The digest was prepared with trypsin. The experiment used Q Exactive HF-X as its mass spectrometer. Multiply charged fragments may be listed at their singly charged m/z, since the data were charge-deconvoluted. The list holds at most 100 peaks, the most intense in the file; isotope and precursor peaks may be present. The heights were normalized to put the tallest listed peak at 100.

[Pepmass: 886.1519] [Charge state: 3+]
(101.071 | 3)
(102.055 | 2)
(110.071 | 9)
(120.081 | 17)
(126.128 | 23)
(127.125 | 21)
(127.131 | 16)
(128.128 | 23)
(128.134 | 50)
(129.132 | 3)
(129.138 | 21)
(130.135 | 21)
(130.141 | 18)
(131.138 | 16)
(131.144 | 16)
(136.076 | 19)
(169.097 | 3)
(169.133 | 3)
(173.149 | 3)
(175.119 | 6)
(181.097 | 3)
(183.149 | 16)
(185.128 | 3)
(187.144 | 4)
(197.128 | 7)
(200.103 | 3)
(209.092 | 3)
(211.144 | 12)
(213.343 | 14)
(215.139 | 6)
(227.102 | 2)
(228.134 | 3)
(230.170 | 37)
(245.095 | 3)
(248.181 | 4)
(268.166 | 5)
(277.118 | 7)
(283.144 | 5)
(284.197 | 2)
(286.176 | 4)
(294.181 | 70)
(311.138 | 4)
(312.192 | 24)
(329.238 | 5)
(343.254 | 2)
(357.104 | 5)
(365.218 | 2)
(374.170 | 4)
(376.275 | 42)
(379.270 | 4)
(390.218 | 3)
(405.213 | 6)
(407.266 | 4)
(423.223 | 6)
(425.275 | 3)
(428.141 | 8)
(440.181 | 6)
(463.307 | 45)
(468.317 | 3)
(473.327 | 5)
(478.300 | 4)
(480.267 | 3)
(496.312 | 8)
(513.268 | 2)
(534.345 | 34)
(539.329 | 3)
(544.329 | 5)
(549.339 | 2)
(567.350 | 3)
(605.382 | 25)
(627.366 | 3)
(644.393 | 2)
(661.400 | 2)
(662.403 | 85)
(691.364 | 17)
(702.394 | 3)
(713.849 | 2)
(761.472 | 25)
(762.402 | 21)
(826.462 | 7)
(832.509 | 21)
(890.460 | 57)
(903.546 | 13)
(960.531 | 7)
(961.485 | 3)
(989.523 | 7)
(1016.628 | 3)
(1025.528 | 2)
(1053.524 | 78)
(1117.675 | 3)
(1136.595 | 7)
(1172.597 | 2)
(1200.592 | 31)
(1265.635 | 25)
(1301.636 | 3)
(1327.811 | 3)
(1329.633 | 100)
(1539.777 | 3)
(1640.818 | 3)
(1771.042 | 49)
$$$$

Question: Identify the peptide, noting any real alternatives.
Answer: (+229.16)-VSQM(+15.99)AQYFEPLTLAAVGAASK(+229.16) (confidence 99%)

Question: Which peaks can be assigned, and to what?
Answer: 101.071 Imm-Q, 102.055 Imm-E, 120.081 Imm-F, 126.128 reporter, 127.125 reporter, 127.131 reporter, 128.128 reporter, 128.134 reporter, 129.132 reporter, 129.138 reporter, 130.135 reporter, 130.141 reporter, 131.138 reporter, 131.144 reporter, 136.076 Imm-Y, 183.149 int. PL-CO, 185.128 int. LA, 187.144 int. LT-CO, 197.128 int. LT-H2O, 200.103 int. AQ, 209.092 int. EP-H2O, 211.144 int. PL, 215.139 int. LT, 227.102 int. EP, 228.134 int. AVG, 230.170 whole tag, 268.166 int. TLA-H2O, 277.118 int. FE, 283.144 int. YF-CO, 286.176 int. TLA, 294.181 int. PLT-H2O, 311.138 int. YF, 312.192 int. PLT, 329.238 b1, 374.170 int. FEP, 376.275 y1, 425.275 int. PLTL, 440.181 int. YFE, 463.307 y2, 496.312 int. PLTLA, 534.345 y3, 544.329 b3, 567.350 int. PLTLAA, 605.382 y4, 627.366 b4-CH4SO, 644.393 y5-H2O, 662.403 y5, 691.364 b4, 761.472 y6, 762.402 b5, 826.462 b6-CH4SO, 832.509 y7, 890.460 b6, 903.546 y8, 989.523 b7-CH4SO, 1016.628 y9, 1025.528 a7, 1053.524 b7, 1117.675 y10, 1136.595 b8-CH4SO, 1172.597 a8, 1200.592 b8, 1265.635 b9-CH4SO, 1301.636 a9, 1327.811 y12, 1329.633 b9, 1539.777 b11, 1640.818 b12